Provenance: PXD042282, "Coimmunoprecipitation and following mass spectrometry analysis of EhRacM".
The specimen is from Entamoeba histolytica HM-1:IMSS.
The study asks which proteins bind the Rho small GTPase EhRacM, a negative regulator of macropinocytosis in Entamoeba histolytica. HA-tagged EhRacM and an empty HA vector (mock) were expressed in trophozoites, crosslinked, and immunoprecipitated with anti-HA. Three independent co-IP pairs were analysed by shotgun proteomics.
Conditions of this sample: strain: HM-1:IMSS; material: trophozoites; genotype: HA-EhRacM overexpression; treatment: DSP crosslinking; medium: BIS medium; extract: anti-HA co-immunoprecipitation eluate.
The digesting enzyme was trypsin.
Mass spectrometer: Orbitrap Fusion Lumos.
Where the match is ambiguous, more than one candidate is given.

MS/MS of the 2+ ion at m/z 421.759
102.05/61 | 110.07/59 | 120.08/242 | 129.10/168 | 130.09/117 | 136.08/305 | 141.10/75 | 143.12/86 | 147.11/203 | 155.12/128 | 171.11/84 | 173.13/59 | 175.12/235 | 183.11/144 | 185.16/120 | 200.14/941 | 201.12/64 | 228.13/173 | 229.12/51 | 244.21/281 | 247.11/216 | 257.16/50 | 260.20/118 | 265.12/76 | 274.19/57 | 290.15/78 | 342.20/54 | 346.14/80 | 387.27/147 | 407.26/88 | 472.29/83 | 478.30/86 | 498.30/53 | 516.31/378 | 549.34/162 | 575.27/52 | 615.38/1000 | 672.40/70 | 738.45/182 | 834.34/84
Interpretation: NIVELVR
ID confidence: very high
Theoretical neutral mass: 841.5022 Da
Explained intensity: 49%
Cleavages seen: 5 of 6
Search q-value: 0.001
From protein: Ras GTPase-activating protein, putative (EHI_001910, C4M5K5)
Protein's organism: Entamoeba histolytica
Order not fixed by the main ion series: N1-I2
Fragment assignments: [(102.05, "immonium E"), (175.12, "y1+"), (200.14, "a2+"), (201.12, "VE-CO internal"), (228.13, "b2+"), (229.12, "VE internal"), (257.16, "y2-NH3+"), (274.19, "y2+"), (342.20, "IVE internal"), (387.27, "y3+"), (498.30, "y4-H2O+"), (516.31, "y4+"), (615.38, "y5+")]